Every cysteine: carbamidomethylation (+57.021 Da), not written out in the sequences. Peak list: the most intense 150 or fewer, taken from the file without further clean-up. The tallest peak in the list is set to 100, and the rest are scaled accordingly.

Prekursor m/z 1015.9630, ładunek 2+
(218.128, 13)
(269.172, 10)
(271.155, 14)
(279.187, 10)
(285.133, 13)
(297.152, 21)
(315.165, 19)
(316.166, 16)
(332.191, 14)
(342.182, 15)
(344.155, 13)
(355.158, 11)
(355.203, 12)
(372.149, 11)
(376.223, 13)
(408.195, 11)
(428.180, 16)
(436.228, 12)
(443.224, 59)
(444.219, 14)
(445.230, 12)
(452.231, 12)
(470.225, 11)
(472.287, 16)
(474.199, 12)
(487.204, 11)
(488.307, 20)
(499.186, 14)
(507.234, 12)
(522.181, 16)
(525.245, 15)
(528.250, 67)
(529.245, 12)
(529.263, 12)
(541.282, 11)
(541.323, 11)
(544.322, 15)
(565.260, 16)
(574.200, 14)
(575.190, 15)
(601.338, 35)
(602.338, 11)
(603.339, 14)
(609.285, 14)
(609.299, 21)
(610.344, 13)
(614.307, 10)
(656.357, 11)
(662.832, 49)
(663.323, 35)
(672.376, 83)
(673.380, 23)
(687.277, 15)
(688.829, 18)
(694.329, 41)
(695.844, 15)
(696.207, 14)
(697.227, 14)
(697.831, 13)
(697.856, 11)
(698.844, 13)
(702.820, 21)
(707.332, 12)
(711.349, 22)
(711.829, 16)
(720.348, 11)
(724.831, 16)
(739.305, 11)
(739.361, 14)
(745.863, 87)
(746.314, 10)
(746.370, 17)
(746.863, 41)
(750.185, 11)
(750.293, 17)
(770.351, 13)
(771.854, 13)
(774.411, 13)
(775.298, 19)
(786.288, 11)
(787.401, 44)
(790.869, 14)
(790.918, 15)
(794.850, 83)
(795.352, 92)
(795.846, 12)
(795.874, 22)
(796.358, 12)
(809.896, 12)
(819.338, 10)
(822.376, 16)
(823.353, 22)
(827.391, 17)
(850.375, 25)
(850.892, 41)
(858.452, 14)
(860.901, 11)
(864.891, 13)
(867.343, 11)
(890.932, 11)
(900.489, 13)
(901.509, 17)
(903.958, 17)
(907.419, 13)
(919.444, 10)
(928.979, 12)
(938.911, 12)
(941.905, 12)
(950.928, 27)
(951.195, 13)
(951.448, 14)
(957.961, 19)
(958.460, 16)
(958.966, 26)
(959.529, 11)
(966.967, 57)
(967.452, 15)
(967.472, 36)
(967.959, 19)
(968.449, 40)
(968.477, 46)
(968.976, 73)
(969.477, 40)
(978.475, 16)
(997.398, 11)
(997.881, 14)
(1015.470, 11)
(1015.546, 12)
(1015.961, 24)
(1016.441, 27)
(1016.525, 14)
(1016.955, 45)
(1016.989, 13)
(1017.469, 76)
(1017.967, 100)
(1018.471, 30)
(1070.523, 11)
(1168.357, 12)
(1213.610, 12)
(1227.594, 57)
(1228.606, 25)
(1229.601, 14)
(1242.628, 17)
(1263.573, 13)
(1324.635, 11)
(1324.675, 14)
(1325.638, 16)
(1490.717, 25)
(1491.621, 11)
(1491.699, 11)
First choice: VGSAQPS[Phospho]PPDDLDAGGLAQR
Match confidence: highly likely, 90%
Mods: phosphorylation on S7 | Elemental formula: C81H132N25O34P | Intensity explained: 31% | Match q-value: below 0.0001 | Species: Homo sapiens | Neutral mass: 2029.911 Da
Peak annotations: b4-H2O 297.152, b4 315.165, internal-GSAQ 344.155, b5 443.224, y5 544.322, y6 601.338, y6 13C 602.338, b7-H3PO4 609.299, y12^2 614.307, y13^2 662.832, y7 672.376, y7 13C 673.380, y15-H3PO4^2 745.863, y15-H3PO4^2 13C 746.370, y8 787.401, y15^2 794.850, y15^2 13C 795.352, y16-H3PO4^2 809.896, y16-NH3^2 850.375, y9 900.489, prec-H3PO4^2 966.967, prec-H3PO4^2 13C 967.472, prec^2 1015.961, y12 1227.594, y12 13C 1228.606, y12 13C2 1229.601, y13 1324.635, y13 13C 1325.638, y15-H3PO4 1490.717

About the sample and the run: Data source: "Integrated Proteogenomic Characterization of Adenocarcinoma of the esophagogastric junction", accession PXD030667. The sample is from Homo sapiens. Cleavage enzyme: trypsin. MS instrument: autoflex.